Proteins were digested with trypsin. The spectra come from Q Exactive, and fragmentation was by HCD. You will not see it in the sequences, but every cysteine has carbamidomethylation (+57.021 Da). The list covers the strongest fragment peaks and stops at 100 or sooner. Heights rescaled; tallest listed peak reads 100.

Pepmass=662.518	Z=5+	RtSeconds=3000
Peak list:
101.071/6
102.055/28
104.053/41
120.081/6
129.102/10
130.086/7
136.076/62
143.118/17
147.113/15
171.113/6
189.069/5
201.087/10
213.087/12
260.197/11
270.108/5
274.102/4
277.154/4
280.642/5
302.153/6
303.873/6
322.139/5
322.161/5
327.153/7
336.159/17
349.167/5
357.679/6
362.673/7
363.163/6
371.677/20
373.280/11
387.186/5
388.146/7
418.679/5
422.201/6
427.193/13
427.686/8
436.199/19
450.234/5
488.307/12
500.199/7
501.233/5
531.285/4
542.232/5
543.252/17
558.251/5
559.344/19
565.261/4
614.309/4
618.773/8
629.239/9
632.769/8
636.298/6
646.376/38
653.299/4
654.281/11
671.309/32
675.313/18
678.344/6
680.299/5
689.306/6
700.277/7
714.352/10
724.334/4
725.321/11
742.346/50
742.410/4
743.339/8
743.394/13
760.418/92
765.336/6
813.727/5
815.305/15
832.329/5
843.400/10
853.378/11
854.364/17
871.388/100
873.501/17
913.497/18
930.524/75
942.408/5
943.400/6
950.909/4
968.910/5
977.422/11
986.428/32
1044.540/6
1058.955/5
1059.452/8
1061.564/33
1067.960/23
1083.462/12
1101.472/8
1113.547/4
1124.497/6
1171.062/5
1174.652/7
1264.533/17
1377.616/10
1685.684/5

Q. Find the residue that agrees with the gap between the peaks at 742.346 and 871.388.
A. Observed 129.042, residue mass 129.043, matched to glutamate (E).

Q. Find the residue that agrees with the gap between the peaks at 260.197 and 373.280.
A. Between the peaks lies a gap of 113.083, matching leucine or isoleucine (L/I), for which the residue mass is 113.084.

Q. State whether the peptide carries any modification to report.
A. Nope.

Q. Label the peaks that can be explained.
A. 101.071: a1; 102.055: immonium E; 104.053: immonium M; 129.102: y1-H2O; 130.086: y1-NH3; 136.076: immonium Y; 143.118: int. GL-CO; 147.113: y1; 171.113: int. GL; 189.069: int. MG; 201.087: int. AE; 213.087: int. PD; 260.197: y2; 270.108: int. PDG; 274.102: int. DGT; 277.154: int. YL; 302.153: int. LMG; 322.139: int. SAY; 327.153: b5-H2O^2; 336.159: b5^2; 362.673: b6-H2O^2; 363.163: b6-NH3^2; 371.677: b6^2; 373.280: y3; 387.186: int. SADL; 388.146: int. NSAD; 427.193: b7-H2O^2; 427.686: b7-NH3^2; 436.199: b7^2; 450.234: int. KSAY; 488.307: y4; 500.199: int. PDGTE; 531.285: y10^2; 542.232: b9^2; 543.252: b4; 559.344: y5; 629.239: int. PDGTEE; 646.376: y6; 653.299: b5-H2O; 654.281: b5-NH3; 671.309: b5; 714.352: a6; 724.334: b6-H2O; 725.321: b6-NH3; 742.346: b6; 742.410: y7-H2O; 743.394: y7-NH3; 760.418: y7; 853.378: b7-H2O; 854.364: b7-NH3; 871.388: b7; 873.501: y8; 913.497: y9-NH3; 930.524: y9; 950.909: b17^2; 977.422: b18-H2O^2; 986.428: b18^2; 1044.540: y10-NH3; 1058.955: b19-H2O^2; 1059.452: b19-NH3^2; 1061.564: y10; 1067.960: b19^2; 1083.462: b9; 1113.547: y21^2; 1124.497: b20^2; 1171.062: y22^2; 1174.652: y11; 1685.684: b15

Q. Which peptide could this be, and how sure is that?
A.
- QREEQAEPDGTEEADKSAYLMGLNSADLLK | 99%